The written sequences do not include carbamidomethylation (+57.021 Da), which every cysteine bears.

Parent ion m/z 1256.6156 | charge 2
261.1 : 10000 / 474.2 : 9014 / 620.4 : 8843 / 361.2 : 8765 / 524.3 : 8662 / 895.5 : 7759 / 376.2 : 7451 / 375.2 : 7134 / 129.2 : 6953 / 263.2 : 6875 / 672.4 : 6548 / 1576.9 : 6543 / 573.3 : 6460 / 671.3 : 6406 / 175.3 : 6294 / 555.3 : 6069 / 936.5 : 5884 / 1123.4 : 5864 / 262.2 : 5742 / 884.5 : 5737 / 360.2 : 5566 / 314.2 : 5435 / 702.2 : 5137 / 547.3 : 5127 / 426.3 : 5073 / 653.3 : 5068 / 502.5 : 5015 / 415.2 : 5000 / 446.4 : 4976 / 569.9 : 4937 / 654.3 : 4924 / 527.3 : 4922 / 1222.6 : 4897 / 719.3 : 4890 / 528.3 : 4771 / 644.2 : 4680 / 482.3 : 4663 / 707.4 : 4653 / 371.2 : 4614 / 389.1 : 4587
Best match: YVLM(ox)NVEAPQEVIDELETTFR [0.90]
Modified residues: oxidation on M4
Mass error: -1.5 ppm
Neutral mass: 2511.217 Da
Peptide ends: one end was not made by the enzyme
Identified fragments:
175.3  y1
263.2  b2
376.2  b3
524.3  y4
620.4  b5-NH3
653.3  y5
895.5  y7
936.5  b8
1222.6  y10
1576.9  y13

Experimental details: This one is from Salmonella phage SPN3US. Sample conditions: material: cells; medium: M9CA medium with glucose. Protease: trypsin. Instrument of acquisition: Orbitrap Fusion Lumos. Expect fragment mass errors of up to 0.5 m/z.